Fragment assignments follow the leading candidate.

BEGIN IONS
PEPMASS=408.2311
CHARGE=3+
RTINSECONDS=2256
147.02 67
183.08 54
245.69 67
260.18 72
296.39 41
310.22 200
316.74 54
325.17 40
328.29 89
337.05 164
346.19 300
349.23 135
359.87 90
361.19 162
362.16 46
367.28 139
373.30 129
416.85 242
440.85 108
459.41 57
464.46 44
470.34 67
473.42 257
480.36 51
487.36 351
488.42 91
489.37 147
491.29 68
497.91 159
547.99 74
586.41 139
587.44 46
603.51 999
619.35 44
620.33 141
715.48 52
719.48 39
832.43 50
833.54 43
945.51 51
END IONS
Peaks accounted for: y_1 147.02 | y_2 260.18 | y_3 373.30 | y_4 487.36 | y_5 586.41 | y_6 715.48 | y_9^2 547.99 | y_4-NH3 470.34 | y_6-H2O^2 349.23 | b_3-H2O 361.19 | b_5-H2O 619.35 | b_5-H2O^2 310.22 | b_7-H2O 832.43 | b_7-H2O^2 416.85 | b_8-H2O 945.51 | b_8-H2O^2 473.42 | a_4 480.36 | b_6-H2O^2 or y_9-H2O^3 359.87 | y_4 M+1 488.42 | y_5 M+1 587.44
Putative peptide: QLHEEVNLLK, probability 99%
Mods: none
Monoisotopic mass: 1221.6717 Da
Precursor error: -0.2 ppm
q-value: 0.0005
Protein's organism: Homo sapiens
Observed mass: 1221.671 Da

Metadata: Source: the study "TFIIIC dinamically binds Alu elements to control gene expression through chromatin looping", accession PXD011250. The sample was obtained from Homo sapiens. The sample: extract: chromatin immunoprecipitation, on-bead tryptic digest. The proteins were cleaved with trypsin. The peptide ions were fragmented by CID; the mass spectrometer was LTQ Orbitrap Velos. Low-resolution MS/MS; allow 0.5 m/z on fragment masses.